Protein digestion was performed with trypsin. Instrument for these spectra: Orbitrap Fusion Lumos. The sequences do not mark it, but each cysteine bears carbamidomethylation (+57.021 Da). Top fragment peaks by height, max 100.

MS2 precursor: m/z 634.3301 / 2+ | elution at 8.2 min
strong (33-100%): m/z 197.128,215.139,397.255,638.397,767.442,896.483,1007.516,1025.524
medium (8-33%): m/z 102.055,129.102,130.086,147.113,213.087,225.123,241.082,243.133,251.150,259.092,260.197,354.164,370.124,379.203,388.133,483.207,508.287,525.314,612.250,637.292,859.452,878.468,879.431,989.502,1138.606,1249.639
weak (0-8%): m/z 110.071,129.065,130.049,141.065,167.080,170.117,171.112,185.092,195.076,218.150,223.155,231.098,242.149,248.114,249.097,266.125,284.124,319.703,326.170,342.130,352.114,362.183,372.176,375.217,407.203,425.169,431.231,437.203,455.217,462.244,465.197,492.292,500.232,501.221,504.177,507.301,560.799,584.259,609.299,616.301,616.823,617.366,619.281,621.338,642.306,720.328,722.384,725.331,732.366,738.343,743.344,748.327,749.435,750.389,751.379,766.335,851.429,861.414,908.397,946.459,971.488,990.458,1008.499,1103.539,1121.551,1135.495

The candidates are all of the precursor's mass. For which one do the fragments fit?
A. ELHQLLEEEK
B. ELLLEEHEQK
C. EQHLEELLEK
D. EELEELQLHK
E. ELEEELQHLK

Pick E, ELEEELQHLK. Matched b and y ion counts: 6 for A, 5 for B, 6 for C, 13 for D and 15 for E.

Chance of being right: 99%
Annotated peaks: a2+ (215.139), y8+ (1025.524), y7+ (896.483), y8-H2O+ (1007.516), y6+ (767.442), y3+ (397.255), y5+ (638.397), a1+ (102.055), b2-H2O+ (225.123), internal EE (259.092), b2+ (243.133), y4+ (525.314), b3-H2O+ (354.164), y7-H2O+ (878.468), y2+ (260.197), y1+ (147.113), internal EE-H2O (241.082), internal HL (251.150), y1-H2O+ (129.102), y4-NH3+ (508.287), b4-H2O+ (483.207), y9+ (1138.606), internal EEE-H2O (370.124), y1-NH3+ (130.086), b5-H2O+ (612.250), internal EEE (388.133), b3+ (372.176), y8-NH3+ (1008.499), y4-H2O+ (507.301), b8-H2O+ (990.458), imm H (110.071), y6-H2O+ (749.435), internal EE-CO (231.098), internal QH (266.125), internal HL-CO (223.155), b4+ (501.221), internal LQ (242.149), internal LQHL (492.292), y6-H2O++ (375.217), b6-H2O+ (725.331), b9-H2O+ (1103.539), internal EELQ (500.232), y9-H2O++ (560.799), y5++ (319.703), b9+ (1121.551), b6+ (743.344)